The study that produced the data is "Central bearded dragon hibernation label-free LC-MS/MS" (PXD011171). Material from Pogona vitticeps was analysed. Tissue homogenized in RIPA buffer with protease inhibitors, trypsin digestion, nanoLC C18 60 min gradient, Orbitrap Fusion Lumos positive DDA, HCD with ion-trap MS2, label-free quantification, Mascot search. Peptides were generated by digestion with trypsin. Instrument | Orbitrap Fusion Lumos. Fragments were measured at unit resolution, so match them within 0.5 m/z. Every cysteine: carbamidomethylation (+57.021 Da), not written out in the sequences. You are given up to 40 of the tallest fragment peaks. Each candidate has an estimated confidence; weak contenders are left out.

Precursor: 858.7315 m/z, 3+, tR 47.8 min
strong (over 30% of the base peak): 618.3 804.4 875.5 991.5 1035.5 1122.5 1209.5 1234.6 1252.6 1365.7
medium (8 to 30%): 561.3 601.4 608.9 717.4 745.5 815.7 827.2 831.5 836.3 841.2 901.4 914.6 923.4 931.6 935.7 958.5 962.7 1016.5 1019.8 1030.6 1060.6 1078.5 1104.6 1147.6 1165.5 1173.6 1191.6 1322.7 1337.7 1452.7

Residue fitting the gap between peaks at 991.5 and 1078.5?
The interval measures 87.0 and matches serine (S), residue mass 87.0.

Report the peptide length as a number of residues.
It has 24 residues.

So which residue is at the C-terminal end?
R, that is, arginine.

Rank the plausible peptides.
  SVTSRLTMDSSSISSCASVGEEQR (0.99)

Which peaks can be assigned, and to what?
ion	m/z
y4	561.3
y5	618.3
y7	804.4
y8	875.5
y9	1035.5
y10	1122.5
y11	1209.5
y12	1322.7
b7	745.5
b9	991.5
b10	1078.5
b11	1165.5
b12	1252.6
b13	1365.7
b14	1452.7
y5-17	601.4
b10-18	1060.6
b11-18	1147.6
b12-18	1234.6
y6 or a7	717.4
b23-18^2 or y11-18	1191.6

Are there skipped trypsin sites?
Yes, 1: after R5.

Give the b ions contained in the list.
b7, b9, b10, b11, b12, b13 and b14.